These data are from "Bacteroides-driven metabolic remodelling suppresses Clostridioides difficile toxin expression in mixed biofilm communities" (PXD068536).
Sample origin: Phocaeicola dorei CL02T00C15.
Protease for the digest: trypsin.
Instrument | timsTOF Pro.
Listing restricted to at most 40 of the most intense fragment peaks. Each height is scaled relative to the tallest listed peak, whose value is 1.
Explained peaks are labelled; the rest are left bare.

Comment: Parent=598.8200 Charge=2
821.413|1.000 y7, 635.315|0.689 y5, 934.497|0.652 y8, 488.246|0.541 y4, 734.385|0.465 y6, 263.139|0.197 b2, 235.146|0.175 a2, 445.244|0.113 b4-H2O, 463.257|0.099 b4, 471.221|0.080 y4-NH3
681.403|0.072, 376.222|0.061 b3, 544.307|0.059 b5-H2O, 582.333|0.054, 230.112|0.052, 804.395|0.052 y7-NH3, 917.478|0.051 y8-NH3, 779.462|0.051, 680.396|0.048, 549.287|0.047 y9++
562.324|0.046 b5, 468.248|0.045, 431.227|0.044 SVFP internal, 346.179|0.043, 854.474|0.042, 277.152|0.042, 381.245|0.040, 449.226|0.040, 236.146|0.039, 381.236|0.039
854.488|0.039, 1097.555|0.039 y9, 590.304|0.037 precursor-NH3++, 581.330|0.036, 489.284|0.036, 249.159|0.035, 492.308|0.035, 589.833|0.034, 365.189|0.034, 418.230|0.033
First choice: VYLSVFPSER
Conf.: 0.99
Formula: C56H85N13O16
Calculated mass: 1195.6237 Da
Precursor error: +1.4 ppm
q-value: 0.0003
Source protein: Ribosome-binding factor A (rbfA, A0A1Y4PS18)
Location: 49-58
Protein's organism: Phocaeicola dorei
Measured neutral mass: 1195.625 Da
Stretches of unproven order: P7-R10